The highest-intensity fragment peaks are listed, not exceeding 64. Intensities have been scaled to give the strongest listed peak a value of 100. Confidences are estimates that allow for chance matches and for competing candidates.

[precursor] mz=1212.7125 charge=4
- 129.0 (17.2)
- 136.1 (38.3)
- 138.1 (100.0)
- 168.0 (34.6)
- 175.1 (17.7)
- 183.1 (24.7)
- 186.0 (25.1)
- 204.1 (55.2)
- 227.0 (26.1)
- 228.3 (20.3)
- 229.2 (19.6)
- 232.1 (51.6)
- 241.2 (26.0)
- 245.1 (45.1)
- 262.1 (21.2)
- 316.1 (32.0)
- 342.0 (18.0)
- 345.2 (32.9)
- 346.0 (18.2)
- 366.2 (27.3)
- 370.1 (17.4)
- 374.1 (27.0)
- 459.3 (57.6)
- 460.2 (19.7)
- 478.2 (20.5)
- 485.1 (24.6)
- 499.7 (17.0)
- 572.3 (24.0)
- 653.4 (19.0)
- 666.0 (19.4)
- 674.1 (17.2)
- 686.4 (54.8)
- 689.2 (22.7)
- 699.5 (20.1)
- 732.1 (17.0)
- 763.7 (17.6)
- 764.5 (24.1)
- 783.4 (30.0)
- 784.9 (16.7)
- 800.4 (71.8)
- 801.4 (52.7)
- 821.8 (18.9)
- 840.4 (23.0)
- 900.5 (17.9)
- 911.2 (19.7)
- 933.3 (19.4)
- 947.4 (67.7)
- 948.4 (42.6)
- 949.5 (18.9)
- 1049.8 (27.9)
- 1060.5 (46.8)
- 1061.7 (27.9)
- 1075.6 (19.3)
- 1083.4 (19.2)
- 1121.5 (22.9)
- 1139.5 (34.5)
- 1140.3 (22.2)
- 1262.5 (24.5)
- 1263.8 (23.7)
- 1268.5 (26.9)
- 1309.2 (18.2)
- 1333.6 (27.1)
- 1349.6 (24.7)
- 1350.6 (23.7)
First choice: not identified
Observed mass: 4846.821 Da

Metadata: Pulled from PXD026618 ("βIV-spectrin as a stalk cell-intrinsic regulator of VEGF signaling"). Sample organism: Mus musculus. Sample conditions: material: endothelial cells; extract: phosphopeptide enrichment, Fe-NTA. MS used: Orbitrap Fusion Lumos. MS2 resolution: low (0.5 m/z tolerance).